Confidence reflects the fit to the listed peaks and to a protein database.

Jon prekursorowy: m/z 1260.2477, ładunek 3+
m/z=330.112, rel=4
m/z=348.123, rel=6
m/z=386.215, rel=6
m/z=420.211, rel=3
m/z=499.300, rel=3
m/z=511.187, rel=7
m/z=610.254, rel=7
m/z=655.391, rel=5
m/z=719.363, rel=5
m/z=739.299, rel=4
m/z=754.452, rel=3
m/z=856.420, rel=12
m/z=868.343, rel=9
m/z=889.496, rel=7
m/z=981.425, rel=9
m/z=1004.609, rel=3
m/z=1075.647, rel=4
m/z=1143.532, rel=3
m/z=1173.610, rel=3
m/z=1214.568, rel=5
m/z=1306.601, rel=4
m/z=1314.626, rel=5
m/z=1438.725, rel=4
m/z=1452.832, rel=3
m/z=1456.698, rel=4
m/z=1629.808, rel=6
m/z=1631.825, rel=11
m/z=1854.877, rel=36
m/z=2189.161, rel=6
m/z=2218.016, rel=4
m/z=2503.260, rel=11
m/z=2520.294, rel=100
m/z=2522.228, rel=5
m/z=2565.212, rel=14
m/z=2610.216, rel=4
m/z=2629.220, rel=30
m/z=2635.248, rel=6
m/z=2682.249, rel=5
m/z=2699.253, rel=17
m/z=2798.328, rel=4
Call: DTMYVEELVAPNTVNTM[+15.9949]PEATLEATADHGEITGDK (confidence 0.90)
Formula: C159H252N40O62S2; Calculated monoisotopic mass: 3777.7237 Da; Mass error: -0.6 ppm; Cleavages seen: 14 of 34; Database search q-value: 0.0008; Organism: Streptomyces rimosus; Residues the ladder does not order: D1-M3, A10-M17, P18-T21, L22-E23, T25-D27, G29-I31, T32-K35
Peak annotations: y4 (420.211) | y7 (719.363) | y8 (856.420) | y11 (1143.532) | y12 (1214.568) | y14 (1456.698) | y18 (1854.877) | y26 (2699.253) | y27 (2798.328) | b3 (348.123) | b4 (511.187) | b5 (610.254) | b6 (739.299) | b7 (868.343) | b8 (981.425) | y25-H2O (2610.216) | y26-CH4SO (2635.248) | y26-NH3 (2682.249) | b3-H2O (330.112)

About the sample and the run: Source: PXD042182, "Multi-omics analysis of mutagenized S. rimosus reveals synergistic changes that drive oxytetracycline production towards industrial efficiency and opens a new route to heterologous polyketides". Biological source: Streptomyces rimosus subsp. rimosus. Cleaved with trypsin. Instrument: Q Exactive HF. Multiply charged fragments may be listed at their singly charged m/z, since the data were charge-deconvoluted.